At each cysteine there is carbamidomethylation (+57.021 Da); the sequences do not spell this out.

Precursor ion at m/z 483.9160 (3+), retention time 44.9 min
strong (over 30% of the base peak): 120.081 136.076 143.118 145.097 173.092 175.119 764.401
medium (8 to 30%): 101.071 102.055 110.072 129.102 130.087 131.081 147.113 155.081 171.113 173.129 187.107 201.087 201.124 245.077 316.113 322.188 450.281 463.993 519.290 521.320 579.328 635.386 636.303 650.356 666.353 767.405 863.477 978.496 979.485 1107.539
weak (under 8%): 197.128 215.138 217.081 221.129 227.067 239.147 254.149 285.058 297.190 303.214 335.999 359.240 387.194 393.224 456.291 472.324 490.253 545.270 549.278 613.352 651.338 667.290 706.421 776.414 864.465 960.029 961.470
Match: GLTAEDVNEAFRK
P(correct): 99%
Molecular formula: C62H100N18O22 | Calculated mass: 1448.7260 Da | Mass error: +0.1 ppm | Backbone bonds with an ion: 10 of 12 | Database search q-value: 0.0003 | Neutral mass: 1448.726 Da
Fragment annotation: 143.118: a2; 120.081: imm(F); 764.401: y6; 171.113: b2; 129.102: y1-H2O; 521.320: y4; 102.055: imm(E); 978.496: y8; 316.113: internal-AED; 147.113: y1; 130.087: y1-NH3; 650.356: y5; 863.477: y7; 450.281: y3; 1107.539: y9; 961.470: y8-NH3; 545.270: y9-H2O²⁺; 254.149: b3-H2O; 303.214: y2

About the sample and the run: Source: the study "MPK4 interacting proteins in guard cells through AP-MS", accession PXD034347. Sampled organism(s): Arabidopsis thaliana. Conditions of this sample: treatment: bait: anti-FLAG immunoprecipitation; extract: anti-FLAG immunoprecipitate. Digestion was done with trypsin. For these measurements the instrument was Q Exactive and fragmentation was done by HCD.